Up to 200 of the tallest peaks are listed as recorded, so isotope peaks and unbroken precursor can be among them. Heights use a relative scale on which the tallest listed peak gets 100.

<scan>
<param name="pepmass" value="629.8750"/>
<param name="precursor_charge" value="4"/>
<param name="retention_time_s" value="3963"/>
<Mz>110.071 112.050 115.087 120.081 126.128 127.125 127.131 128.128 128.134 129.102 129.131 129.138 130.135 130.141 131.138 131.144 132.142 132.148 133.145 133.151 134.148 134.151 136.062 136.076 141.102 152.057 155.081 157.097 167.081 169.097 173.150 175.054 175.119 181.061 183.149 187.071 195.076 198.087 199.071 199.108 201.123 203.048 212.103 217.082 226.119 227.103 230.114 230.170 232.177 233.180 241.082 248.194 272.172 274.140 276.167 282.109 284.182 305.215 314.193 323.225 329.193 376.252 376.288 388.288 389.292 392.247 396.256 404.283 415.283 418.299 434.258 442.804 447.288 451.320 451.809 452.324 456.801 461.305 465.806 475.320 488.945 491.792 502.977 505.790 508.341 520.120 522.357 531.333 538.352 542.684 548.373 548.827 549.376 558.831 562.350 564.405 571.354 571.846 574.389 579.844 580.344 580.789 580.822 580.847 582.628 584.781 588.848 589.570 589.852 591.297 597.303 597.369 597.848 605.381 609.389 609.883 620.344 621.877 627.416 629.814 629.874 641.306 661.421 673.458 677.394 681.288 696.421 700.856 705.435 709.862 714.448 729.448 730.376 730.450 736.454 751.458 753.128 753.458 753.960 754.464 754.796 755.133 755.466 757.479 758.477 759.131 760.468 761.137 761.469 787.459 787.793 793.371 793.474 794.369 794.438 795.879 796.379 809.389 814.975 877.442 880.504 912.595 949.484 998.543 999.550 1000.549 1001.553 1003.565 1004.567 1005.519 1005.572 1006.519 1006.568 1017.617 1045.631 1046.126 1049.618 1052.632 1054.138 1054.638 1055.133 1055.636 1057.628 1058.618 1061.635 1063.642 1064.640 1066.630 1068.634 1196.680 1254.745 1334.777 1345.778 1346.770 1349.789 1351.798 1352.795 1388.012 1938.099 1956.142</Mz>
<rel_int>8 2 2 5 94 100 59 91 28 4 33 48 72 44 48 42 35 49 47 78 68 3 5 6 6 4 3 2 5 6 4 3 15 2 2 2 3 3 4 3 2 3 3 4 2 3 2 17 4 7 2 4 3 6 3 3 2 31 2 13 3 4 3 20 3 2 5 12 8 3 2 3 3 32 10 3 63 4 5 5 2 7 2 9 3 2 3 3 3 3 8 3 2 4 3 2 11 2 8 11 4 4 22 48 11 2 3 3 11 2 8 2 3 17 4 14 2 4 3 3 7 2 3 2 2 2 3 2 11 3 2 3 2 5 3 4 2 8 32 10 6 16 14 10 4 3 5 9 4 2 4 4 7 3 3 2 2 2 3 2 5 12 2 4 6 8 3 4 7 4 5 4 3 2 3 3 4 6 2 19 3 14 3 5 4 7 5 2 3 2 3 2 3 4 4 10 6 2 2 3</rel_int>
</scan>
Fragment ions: 126.128 [reporter ion], 127.125 [reporter ion], 127.131 [reporter ion], 128.128 [reporter ion], 128.134 [reporter ion], 129.131 [reporter ion], 129.138 [reporter ion], 130.135 [reporter ion], 130.141 [reporter ion], 131.138 [reporter ion], 131.144 [reporter ion], 132.142 [reporter ion], 132.148 [reporter ion], 133.145 [reporter ion], 133.151 [reporter ion], 134.148 [reporter ion], 134.151 [reporter ion], 305.215 [whole tag], 376.288 [a1], 404.283 [b1], 415.283 [b5++], 451.320 [y1], 452.324 [y1 isotope], 456.801 [b6-H3PO4++], 475.320 [b2], 502.977 [y9+++], 505.790 [b6++], 522.357 [y2], 574.389 [b3], 605.381 [parent-H3PO4++++], 609.389 [y3], 627.416 [int PPK(+304.21)], 629.874 [parent++++], 673.458 [b4], 696.421 [y4], 705.435 [y8++], 714.448 [int PPK(+304.21)S], 753.960 [y9++], 754.464 [y9++ isotope], 793.474 [y5], 880.504 [y6], 912.595 [b6-H3PO4]
Sequences that fit:
* (+304.21)-VAVVRT(+79.97)PPK(+304.21)SPSSAK(+304.21): 0.99
Modifications: a TMTpro tag on the N-terminus, phosphorylation on T6, a TMTpro tag on K9 and a TMTpro tag on K15
Chemical formula: C91[13C]21H194N23[15N]6O32P
Calculated mass: 2515.4709 Da
Error: -0.0 ppm
Bonds covered: 13 of 14
Precursor neutral mass: 2515.471 Da

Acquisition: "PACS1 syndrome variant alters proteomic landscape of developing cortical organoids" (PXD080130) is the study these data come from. Species: Homo sapiens. Recorded for this sample: material: cortical organoids. enzyme=trypsin. Instrument: Orbitrap Fusion Lumos (fragmentation by HCD).